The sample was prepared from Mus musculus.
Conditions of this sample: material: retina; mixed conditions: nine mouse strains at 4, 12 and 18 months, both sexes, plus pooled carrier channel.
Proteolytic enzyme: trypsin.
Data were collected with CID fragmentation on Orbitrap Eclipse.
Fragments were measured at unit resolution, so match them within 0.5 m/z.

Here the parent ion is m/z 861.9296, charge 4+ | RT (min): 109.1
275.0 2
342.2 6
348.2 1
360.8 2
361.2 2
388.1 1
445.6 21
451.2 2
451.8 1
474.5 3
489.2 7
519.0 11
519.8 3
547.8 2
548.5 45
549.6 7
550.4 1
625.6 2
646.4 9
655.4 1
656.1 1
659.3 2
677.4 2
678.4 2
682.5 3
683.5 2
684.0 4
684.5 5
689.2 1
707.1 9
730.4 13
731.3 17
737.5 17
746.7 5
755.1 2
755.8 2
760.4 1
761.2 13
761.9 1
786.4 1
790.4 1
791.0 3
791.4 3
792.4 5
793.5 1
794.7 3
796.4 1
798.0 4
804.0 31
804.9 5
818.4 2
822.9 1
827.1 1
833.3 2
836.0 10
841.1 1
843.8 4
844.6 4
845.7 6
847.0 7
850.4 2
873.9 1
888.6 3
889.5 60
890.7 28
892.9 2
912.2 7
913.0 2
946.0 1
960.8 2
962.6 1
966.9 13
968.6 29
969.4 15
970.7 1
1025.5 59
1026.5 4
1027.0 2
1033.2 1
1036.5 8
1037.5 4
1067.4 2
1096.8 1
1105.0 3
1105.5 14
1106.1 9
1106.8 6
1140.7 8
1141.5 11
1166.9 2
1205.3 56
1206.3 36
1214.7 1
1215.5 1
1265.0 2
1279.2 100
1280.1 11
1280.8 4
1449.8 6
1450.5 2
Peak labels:
y1	451.2
y2	548.5
y3	677.4
y4	792.4
y5	889.5
y5^2+	445.6
y6	1036.5
y6^2+	519.0
b5^2+	489.2
b9^2+	682.5
b13^2+	912.2
b15^2+	1025.5
b16^2+	1105.5
b18^2+	1205.3
b10-H2O^2+	737.5
b14^2+ or y14-H2O^2+	968.6
y2 13C	549.6
y4 13C	793.5
y5 13C	890.7
y6 13C	1037.5
Assignment: [TMTpro]-LC[Carbamidomethyl]YHVLGTDQSEDILC[Carbamidomethyl]AEFPDEPK[TMTpro]
ID confidence: 99%
Close rivals: none close
Mods: a TMTpro tag on the N-terminus, carbamidomethylation on C2, carbamidomethylation on C16 and a TMTpro tag on K24
Elemental formula: C139[13C]14H236N32[15N]4O49S2
Monoisotopic mass: 3443.6874 Da
Precursor error: +0.5 ppm
Share of listed intensity explained: 46%
Bonds covered: 11 of 23
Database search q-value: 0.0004
From protein: Prolyl endopeptidase (Prep, Q9QUR6)
Species: Mus musculus
Precursor neutral mass: 3443.689 Da